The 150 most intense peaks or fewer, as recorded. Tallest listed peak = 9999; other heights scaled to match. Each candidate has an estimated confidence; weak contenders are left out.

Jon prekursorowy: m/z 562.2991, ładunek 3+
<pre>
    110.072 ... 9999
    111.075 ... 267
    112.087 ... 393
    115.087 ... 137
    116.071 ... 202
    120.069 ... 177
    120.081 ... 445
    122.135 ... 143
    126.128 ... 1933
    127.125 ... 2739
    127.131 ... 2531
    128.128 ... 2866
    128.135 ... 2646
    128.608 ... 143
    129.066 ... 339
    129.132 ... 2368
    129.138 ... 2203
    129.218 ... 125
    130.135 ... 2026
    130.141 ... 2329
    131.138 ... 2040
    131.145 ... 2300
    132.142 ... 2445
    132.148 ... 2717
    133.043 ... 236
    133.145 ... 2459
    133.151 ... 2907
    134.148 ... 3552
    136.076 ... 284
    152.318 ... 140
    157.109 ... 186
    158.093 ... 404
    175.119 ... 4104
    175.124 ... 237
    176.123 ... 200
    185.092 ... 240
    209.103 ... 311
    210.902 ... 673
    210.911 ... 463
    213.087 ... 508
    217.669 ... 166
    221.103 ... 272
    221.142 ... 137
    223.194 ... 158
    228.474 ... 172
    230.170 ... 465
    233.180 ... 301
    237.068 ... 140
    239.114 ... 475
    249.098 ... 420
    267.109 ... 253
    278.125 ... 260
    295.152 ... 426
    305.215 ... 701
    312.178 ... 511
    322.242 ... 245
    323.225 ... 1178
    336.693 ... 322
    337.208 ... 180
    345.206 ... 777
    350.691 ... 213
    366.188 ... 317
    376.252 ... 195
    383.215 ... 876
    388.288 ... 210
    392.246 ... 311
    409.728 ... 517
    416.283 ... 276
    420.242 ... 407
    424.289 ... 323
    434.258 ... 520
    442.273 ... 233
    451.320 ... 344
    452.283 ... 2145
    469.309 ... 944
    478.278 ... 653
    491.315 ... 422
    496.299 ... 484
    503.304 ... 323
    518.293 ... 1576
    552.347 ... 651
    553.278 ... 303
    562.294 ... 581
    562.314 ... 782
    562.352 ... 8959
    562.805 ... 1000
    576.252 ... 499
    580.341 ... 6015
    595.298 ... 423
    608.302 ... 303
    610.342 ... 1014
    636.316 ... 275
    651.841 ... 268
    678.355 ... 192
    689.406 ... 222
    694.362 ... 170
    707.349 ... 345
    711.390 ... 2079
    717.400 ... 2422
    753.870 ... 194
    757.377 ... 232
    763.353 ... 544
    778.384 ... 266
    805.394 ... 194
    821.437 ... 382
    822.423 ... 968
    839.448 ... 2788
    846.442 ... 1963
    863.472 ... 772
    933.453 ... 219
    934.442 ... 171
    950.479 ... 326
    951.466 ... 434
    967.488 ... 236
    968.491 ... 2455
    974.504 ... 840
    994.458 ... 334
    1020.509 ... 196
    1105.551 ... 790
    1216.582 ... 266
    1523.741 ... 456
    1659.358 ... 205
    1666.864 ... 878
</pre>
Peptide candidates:
1. [TMTpro]-FQHEQTNIAHR 0.99
Modifications: a TMTpro tag on the N-terminus
Elemental formula: C67[13C]7H114N22[15N]2O21
Precursor mass error: -0.7 ppm
Matched intensity: 73%
Cleavages seen: 10 of 10
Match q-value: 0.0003
Protein: Thyroid receptor-interacting protein 11 (TRIP11, A0A9F2KU49)
Residues: 911-921
Taxon: Python bivittatus
Peak annotations:
imm. H: 110.072
b2: 580.341
y1: 175.119
reporter: 134.148
reporter: 133.151
reporter: 128.128
y7: 839.448
reporter: 127.125
reporter: 132.148
reporter: 128.135
reporter: 127.131
reporter: 133.145
y8: 968.491
reporter: 132.142
b3: 717.400
reporter: 129.132
reporter: 130.141
reporter: 131.145
reporter: 129.138
b1: 452.283
y6: 711.390
reporter: 131.138
reporter: 130.135
b4: 846.442
reporter: 126.128
y5: 610.342
y7-NH3: 822.423
y3: 383.215
b5: 974.504
y9: 1105.551
cleaved tag: 305.215
a2: 552.347
y2: 312.178
y4: 496.299
int. HE-CO: 239.114
imm. F: 120.081
y8-NH3: 951.466
y2-NH3: 295.152
b7^2: 595.298
int. HE-H2O: 249.098
y1-NH3: 158.093
imm. R-NH3: 112.087
y7-H2O: 821.437
y8-H2O: 950.479
a1: 424.289
y3-NH3: 366.188
int. AH: 209.103
y9^2: 553.278
y10-H2O^2: 608.302
b8^2: 651.841
imm. H M+1: 111.075
y10-NH3: 1216.582
int. HE: 267.109
a3: 689.406
b3-NH3^2: 350.691
y1 M+1: 176.123
b9-H2O^2: 678.355
y1-H2O: 157.109
y6-NH3: 694.362

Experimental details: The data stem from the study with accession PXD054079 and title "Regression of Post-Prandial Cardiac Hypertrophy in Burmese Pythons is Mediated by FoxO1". Organism of origin: Python bivittatus. Recorded for this sample: material: heart ventricle tissue; mixed: pooled feeding timepoints (TMT multiplex). For digestion, trypsin was used. The measurements were made on Q Exactive HF-X. Processing: isotope clusters collapsed and converted to charge 1; other peaks left as measured.